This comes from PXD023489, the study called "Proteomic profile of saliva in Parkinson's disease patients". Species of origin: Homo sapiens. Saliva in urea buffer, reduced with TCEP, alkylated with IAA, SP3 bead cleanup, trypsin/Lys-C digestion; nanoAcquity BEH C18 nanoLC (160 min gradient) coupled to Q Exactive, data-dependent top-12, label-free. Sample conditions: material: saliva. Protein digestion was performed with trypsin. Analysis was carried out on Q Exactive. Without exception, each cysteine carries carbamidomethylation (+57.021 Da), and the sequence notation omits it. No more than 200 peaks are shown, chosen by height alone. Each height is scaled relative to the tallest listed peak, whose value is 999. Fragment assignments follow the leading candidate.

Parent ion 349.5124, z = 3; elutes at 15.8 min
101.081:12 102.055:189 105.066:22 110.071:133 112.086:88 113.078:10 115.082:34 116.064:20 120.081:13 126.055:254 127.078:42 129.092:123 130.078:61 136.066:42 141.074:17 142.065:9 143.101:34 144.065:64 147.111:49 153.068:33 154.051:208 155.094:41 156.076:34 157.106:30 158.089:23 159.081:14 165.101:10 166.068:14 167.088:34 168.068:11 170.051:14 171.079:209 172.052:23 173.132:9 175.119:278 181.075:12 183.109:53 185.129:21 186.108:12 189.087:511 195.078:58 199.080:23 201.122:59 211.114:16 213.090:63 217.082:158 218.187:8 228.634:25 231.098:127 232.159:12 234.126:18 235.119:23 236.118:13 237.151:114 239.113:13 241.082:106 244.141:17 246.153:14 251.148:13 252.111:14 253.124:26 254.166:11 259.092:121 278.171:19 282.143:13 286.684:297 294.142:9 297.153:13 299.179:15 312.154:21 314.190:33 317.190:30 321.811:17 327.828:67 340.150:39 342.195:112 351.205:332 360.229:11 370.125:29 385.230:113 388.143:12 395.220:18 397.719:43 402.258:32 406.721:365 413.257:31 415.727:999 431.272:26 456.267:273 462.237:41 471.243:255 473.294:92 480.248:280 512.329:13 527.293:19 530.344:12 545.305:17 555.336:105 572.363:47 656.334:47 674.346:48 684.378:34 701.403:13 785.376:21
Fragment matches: 175.119 y1 +R; 402.258 y3 +AR; 473.294 y4 +A; 237.151 y4(2+); 572.363 y5 +V; 286.684 y5(2+); 701.403 y6 +E; 351.205 y6(2+); 415.727 y7(2+) +E; 480.248 y8(2+) +E; 217.082 b2 +SE; 314.190 y2-NH3; 385.230 y3-NH3; 456.267 y4-NH3; 228.634 y4-NH3(2+); 555.336 y5-NH3; 278.171 y5-NH3(2+); 684.378 y6-NH3; 406.721 y7-H2O(2+); 471.243 y8-H2O(2+); 189.087 a2; 231.098 int. EE-CO; 241.082 int. EE-H2O; 259.092 int. EE; 102.055 E immonium; 112.086 R-NH3 immonium
Putative IDs:
1. SEEEVAARR, 0.99
Mods: none | Formula: C41H71N15O17 | Monoisotopic mass: 1045.5152 Da | Error: +0.1 ppm | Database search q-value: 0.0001 | Measured neutral mass: 1045.515 Da | Stretches of unproven order: A7-R8